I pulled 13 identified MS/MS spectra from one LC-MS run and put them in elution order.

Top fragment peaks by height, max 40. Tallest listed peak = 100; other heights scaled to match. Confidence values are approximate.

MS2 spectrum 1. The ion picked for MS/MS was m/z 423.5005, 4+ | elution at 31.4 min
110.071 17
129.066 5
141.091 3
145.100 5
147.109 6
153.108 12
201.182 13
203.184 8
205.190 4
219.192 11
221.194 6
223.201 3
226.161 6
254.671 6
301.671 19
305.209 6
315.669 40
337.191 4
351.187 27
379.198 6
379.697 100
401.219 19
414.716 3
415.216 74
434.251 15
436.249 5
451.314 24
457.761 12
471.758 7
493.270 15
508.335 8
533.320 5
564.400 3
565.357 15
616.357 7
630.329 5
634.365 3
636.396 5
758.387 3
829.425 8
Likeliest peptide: (+304.21)-MGHAGAIIAGGK(+304.21)
Probability correct: 0.99
Marked peaks:
* 379.697 = b5++
* 415.216 = b6++
* 315.669 = b3++
* 351.187 = b4++
* 451.314 = y1+
* 110.071 = H immonium
* 493.270 = b2+
* 565.357 = y3+
* 829.425 = b6+
* 508.335 = y2+
* 471.758 = b7++
* 305.209 = cleaved tag
* 226.161 = y1++
* 254.671 = y2++
* 129.066 = internal AG
* 630.329 = b3+
* 436.249 = b1+
* 636.396 = y4+
* 758.387 = b5+

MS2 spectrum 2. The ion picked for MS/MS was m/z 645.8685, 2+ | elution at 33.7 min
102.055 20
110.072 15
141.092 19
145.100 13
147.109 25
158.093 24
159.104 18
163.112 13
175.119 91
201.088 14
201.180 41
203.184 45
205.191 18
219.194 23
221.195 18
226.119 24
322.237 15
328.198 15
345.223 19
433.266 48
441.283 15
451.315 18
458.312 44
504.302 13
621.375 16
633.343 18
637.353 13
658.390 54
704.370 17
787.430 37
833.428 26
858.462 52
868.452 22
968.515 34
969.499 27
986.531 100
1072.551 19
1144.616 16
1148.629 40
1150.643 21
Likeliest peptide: (+304.21)-QAEAELGLR
Probability correct: 0.99
Marked peaks:
* 175.119 = y1+
* 658.390 = y6+
* 858.462 = y8+
* 433.266 = b1+
* 458.312 = y4+
* 787.430 = y7+
* 833.428 = b5+
* 158.093 = y1-NH3+
* 102.055 = E immonium
* 345.223 = y3+
* 633.343 = b3+
* 328.198 = y3-NH3+
* 441.283 = y4-NH3+
* 201.088 = internal AE
* 637.353 = p-NH3++
* 504.302 = b2+

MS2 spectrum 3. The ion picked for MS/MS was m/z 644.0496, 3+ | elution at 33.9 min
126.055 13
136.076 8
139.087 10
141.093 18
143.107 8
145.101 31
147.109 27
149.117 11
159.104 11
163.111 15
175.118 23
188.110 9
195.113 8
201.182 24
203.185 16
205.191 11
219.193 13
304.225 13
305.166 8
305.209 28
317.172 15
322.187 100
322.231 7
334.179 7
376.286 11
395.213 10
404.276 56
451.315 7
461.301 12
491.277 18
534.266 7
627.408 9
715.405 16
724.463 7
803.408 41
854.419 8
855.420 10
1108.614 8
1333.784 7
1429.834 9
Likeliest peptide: (+304.21)-VPPPK(+304.21)PATPDFR
Probability correct: 0.99
Marked peaks:
* 322.187 = y2+
* 404.276 = b1+
* 803.408 = y7+
* 305.209 = cleaved tag
* 175.118 = y1+
* 715.405 = y10++
* 376.286 = a1+
* 627.408 = internal PPK(+304.21)
* 195.113 = internal PP
* 305.166 = y2-NH3+
* 534.266 = y4+
* 724.463 = internal PPPK(+304.21)

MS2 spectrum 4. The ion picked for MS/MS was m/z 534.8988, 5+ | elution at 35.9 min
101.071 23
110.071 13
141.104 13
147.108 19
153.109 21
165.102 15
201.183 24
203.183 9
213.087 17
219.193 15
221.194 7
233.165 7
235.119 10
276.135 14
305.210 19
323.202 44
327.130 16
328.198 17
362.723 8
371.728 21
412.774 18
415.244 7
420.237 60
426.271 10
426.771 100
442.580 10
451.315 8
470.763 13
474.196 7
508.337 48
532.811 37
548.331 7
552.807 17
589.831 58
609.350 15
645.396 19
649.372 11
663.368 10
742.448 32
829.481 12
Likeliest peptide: (+304.21)-DK(+304.21)PDNFQLFQSPHGK(+304.21)
Probability correct: 0.99
Marked peaks:
* 426.771 = b2++
* 420.237 = b1+
* 589.831 = b5++
* 508.337 = y2+
* 323.202 = y3++
* 532.811 = b4++
* 742.448 = y4+
* 101.071 = Q immonium
* 371.728 = y4++
* 305.210 = cleaved tag
* 645.396 = y3+
* 552.807 = y7++
* 213.087 = internal PD
* 327.130 = internal PDN
* 609.350 = y8++
* 276.135 = internal FQ
* 110.071 = H immonium
* 470.763 = y6-NH3++
* 829.481 = y5+
* 235.119 = internal PH
* 663.368 = b6++
* 451.315 = y1+
* 415.244 = y5++
* 474.196 = internal PDNF

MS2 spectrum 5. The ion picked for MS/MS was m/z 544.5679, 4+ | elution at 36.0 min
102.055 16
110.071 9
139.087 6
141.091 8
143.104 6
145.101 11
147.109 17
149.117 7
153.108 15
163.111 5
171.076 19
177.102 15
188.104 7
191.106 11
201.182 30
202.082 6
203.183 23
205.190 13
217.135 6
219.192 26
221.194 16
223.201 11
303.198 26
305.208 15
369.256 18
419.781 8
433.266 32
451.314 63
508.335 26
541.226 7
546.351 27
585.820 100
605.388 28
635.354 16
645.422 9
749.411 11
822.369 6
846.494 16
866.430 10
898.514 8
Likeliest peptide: (+304.21)-K(+304.21)TC(+57.02)GDVLDNLK(+304.21)
Probability correct: 0.99
Marked peaks:
* 585.820 = b5++
* 451.314 = y1+
* 369.256 = b1++
* 635.354 = b6++
* 305.208 = cleaved tag
* 749.411 = b8++
* 419.781 = b2++

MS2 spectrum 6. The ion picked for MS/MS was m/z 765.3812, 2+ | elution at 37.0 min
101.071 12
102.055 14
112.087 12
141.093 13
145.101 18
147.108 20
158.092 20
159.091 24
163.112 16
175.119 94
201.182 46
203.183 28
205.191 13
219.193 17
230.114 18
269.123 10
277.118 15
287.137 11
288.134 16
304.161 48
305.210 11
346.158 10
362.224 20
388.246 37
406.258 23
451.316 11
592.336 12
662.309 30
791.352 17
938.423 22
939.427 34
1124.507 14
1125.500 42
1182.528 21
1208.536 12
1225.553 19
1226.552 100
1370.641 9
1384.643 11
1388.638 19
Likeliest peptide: (+304.21)-TWFETQEER
Probability correct: 0.99
Marked peaks:
* 175.119 = y1+
* 304.161 = y2+
* 662.309 = y5+
* 159.091 = W immonium
* 406.258 = b1+
* 938.423 = y7+
* 158.092 = y1-NH3+
* 791.352 = y6+
* 1124.507 = y8+
* 102.055 = E immonium
* 101.071 = Q immonium
* 112.087 = R-NH3 immonium
* 592.336 = b2+
* 287.137 = y2-NH3+
* 305.210 = cleaved tag

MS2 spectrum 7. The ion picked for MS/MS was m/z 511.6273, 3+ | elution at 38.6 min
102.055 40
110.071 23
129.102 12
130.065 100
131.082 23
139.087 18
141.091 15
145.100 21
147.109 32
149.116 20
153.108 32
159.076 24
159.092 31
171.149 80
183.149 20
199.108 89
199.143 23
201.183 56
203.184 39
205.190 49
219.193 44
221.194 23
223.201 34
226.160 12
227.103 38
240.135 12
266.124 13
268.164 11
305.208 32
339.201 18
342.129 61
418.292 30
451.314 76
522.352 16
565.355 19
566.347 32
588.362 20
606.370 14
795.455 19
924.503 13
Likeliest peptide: (+304.21)-ITSFEEAK(+304.21)
Probability correct: 0.90
Marked peaks:
* 451.314 = y1+
* 102.055 = E immonium
* 305.208 = cleaved tag
* 418.292 = b1+
* 588.362 = b3-H2O+
* 522.352 = y2+
* 606.370 = b3+
* 226.160 = y1++

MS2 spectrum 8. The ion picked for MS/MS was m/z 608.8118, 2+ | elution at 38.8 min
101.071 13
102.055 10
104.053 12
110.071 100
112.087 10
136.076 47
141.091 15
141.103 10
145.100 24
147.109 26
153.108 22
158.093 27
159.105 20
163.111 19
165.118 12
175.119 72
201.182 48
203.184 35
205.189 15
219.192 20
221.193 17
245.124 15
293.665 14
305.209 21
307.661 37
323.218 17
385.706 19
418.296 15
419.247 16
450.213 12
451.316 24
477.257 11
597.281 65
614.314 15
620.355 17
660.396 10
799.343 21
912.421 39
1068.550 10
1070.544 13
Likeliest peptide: (+304.21)-ISDFGMSR
Probability correct: 0.90
Marked peaks:
* 175.119 = y1+
* 597.281 = y5+
* 158.093 = y1-NH3+
* 799.343 = y7+
* 620.355 = b3+
* 245.124 = y2-NH3+
* 418.296 = b1+
* 450.213 = y4+
* 104.053 = M immonium
* 112.087 = R-NH3 immonium

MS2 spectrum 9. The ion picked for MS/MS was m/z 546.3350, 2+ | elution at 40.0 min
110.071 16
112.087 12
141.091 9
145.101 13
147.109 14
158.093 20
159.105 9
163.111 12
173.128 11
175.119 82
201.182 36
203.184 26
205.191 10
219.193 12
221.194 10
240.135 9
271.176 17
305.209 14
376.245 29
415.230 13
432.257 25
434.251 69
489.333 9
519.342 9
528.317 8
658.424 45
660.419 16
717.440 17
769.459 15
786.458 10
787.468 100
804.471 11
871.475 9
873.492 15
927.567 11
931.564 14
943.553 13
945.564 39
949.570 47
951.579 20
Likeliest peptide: (+304.21)-ELLGSLR
Probability correct: 0.98
Marked peaks:
* 175.119 = y1+
* 434.251 = b1+
* 658.424 = y6+
* 432.257 = y4+
* 158.093 = y1-NH3+
* 271.176 = y2-NH3+
* 717.440 = b4+
* 660.419 = b3+
* 305.209 = cleaved tag
* 415.230 = y4-NH3+
* 112.087 = R-NH3 immonium
* 804.471 = b5+
* 786.458 = b5-H2O+
* 519.342 = a2+
* 528.317 = y5-NH3+

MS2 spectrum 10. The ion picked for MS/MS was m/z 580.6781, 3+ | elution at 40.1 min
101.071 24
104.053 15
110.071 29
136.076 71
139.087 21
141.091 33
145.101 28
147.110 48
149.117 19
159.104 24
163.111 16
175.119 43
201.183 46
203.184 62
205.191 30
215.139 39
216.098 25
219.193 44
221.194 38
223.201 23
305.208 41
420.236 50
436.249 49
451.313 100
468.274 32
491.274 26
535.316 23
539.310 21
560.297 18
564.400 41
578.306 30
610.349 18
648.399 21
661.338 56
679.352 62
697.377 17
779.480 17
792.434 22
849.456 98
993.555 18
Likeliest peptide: (+304.21)-MVLVGDVK(+304.21)DR
Probability correct: 0.90
Marked peaks:
* 436.249 = b1+
* 175.119 = y1+
* 305.208 = cleaved tag
* 535.316 = b2+
* 648.399 = b3+
* 993.555 = y6+
* 104.053 = M immonium

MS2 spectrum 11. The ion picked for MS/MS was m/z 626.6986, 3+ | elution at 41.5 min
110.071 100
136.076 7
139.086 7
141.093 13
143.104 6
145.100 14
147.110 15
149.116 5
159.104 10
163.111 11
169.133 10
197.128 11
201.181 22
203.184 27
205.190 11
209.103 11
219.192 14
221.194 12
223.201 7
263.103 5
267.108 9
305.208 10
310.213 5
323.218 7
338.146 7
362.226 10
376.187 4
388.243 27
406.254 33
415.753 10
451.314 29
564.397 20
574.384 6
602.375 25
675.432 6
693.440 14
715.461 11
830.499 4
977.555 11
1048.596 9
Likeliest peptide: (+304.21)-TPVLFDAHEIK(+304.21)
Probability correct: 0.99
Marked peaks:
* 110.071 = H immonium
* 406.254 = b1+
* 451.314 = y1+
* 602.375 = b3+
* 564.397 = y2+
* 693.440 = y3+
* 715.461 = b4+
* 209.103 = internal AH
* 197.128 = internal PV
* 977.555 = b6+
* 305.208 = cleaved tag
* 169.133 = internal PV-CO
* 415.753 = y4++
* 1048.596 = b7+
* 267.108 = internal HE
* 338.146 = internal AHE
* 574.384 = a3+
* 675.432 = y3-H2O+
* 263.103 = internal FD
* 310.213 = internal PVL
* 830.499 = y4+
* 376.187 = internal LFD

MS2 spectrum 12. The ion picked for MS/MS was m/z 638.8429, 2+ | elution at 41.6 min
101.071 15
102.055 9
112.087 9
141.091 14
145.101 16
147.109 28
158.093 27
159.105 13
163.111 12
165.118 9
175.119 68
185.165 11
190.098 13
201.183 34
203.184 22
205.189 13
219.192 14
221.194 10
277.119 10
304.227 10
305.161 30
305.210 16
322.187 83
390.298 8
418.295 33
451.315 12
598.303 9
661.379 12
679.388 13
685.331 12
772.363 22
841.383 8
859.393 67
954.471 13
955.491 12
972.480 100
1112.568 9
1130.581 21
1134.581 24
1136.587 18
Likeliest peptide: (+304.21)-ISSSFEFR
Probability correct: 0.99
Marked peaks:
* 322.187 = y2+
* 175.119 = y1+
* 859.393 = y7+
* 418.295 = b1+
* 305.161 = y2-NH3+
* 158.093 = y1-NH3+
* 772.363 = y6+
* 679.388 = b4+
* 661.379 = b4-H2O+
* 685.331 = y5+
* 277.119 = internal FE
* 102.055 = E immonium
* 598.303 = y4+
* 112.087 = R-NH3 immonium
* 841.383 = y7-H2O+
* 390.298 = a1+

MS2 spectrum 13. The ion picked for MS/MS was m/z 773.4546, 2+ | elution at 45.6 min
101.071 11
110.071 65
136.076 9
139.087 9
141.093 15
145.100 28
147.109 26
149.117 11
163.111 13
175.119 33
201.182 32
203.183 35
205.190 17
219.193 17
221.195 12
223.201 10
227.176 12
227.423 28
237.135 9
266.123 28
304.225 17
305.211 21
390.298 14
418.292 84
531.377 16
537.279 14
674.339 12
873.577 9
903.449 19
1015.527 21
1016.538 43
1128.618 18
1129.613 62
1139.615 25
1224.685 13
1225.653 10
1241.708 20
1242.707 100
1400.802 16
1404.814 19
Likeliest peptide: (+304.21)-LILEVHQFSR
Probability correct: 0.99
Marked peaks:
* 418.292 = b1+
* 110.071 = H immonium
* 175.119 = y1+
* 305.211 = cleaved tag
* 1015.527 = y8+
* 1128.618 = y9+
* 531.377 = b2+
* 537.279 = y4+
* 390.298 = a1+
* 674.339 = y5+
* 101.071 = Q immonium

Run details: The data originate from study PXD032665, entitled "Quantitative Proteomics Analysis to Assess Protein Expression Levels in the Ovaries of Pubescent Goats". The specimen is from Capra hircus. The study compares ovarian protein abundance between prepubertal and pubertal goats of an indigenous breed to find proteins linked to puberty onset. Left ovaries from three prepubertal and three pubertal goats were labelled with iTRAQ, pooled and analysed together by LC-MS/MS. The digesting enzyme was trypsin. Spectra were acquired on Q Exactive HF.